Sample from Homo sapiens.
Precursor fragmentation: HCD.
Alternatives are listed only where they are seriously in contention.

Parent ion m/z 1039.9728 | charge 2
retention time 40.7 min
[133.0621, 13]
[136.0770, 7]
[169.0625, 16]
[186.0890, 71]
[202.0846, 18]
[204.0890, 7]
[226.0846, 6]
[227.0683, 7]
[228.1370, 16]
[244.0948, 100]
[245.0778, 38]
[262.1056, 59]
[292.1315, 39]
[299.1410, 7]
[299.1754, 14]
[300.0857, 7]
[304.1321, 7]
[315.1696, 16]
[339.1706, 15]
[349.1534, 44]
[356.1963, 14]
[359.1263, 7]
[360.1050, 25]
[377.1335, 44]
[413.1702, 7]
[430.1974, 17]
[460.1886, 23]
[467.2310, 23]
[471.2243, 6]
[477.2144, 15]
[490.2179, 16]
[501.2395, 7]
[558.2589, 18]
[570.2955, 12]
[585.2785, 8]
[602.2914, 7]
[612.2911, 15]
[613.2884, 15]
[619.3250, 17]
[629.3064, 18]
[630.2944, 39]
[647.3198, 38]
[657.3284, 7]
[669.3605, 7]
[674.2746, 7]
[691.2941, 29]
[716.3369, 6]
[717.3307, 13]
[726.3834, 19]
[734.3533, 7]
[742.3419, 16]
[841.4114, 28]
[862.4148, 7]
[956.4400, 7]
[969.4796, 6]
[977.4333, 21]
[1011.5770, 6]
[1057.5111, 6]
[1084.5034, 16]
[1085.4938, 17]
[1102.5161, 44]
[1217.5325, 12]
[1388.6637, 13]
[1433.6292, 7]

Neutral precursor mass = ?
2077.931 Da, from (m/z − 1.00728) × 2.

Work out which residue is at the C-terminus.
The residue is aspartate (D).

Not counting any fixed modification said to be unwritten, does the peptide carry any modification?
No, none.

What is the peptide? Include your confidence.
GQYQGLSQDPNSLSNLDQD
Confidence in the match: 99%

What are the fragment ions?
m/z 136.0770: imm. Y
m/z 169.0625: b2-NH3
m/z 186.0890: b2
m/z 202.0846: int. NS
m/z 228.1370: int. NL
m/z 244.0948: y2-H2O
m/z 245.0778: y2-NH3
m/z 262.1056: y2
m/z 292.1315: int. QY
m/z 299.1754: int. QGL
m/z 315.1696: int. NSL
m/z 349.1534: b3
m/z 359.1263: y3-H2O
m/z 360.1050: y3-NH3
m/z 377.1335: y3
m/z 430.1974: int. SNLD
m/z 460.1886: b4-NH3
m/z 471.2243: int. NLDQ
m/z 477.2144: b4
m/z 490.2179: y4
m/z 619.3250: a6
m/z 629.3064: b6-H2O
m/z 630.2944: b6-NH3
m/z 647.3198: b6
m/z 674.2746: y6-NH3
m/z 691.2941: y6
m/z 716.3369: b7-H2O
m/z 717.3307: b7-NH3
m/z 734.3533: b7
m/z 862.4148: b8
m/z 977.4333: b9
m/z 1084.5034: y10-H2O
m/z 1085.4938: y10-NH3
m/z 1102.5161: y10
m/z 1217.5325: y11
m/z 1388.6637: b13

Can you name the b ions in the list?
b2, b3, b4, b6, b7, b8, b9 and b13.

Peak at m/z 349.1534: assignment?
It is b3 at m/z 349.1534: the first 3 residues (GQY), charge 1+.

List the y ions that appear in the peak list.
y2, y3, y4, y6, y10 and y11.

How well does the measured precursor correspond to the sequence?
The computed m/z is 1039.9667; the error is therefore +5.9 ppm.